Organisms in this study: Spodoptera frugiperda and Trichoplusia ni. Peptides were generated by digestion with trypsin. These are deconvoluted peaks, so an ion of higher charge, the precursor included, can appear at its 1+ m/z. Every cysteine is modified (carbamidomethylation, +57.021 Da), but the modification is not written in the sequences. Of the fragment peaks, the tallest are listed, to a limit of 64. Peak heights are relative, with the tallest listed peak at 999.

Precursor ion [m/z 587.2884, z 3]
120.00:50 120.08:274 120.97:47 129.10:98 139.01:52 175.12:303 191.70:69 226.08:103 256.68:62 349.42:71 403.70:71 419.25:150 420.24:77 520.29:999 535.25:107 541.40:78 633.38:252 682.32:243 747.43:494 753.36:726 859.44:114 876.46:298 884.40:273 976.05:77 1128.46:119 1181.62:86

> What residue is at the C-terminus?
Arginine, i.e. R.

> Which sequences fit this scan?
* KQYDFAMENLTMIR, almost certain, 99%

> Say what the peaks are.
120.08 b2-H2O^2 | 175.12 y1 | 419.25 y3 | 520.29 y4 | 535.25 b4 | 633.38 y5 | 682.32 b5 | 747.43 y6 | 753.36 b6 | 859.44 y7-NH3 | 876.46 y7 | 884.40 b7

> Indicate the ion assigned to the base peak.
m/z 520.29 is identified as y4, representing the last 4 residues (TMIR), charge 1+.

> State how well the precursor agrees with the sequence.
The theoretical value, m/z 587.2884, yields a relative error of 0.0 ppm.

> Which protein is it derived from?
Protein bcn92 (LOC113500073, A0A7E5W7E9, Trichoplusia ni), residues 54 to 67.

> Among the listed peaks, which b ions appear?
b4, b5, b6 and b7.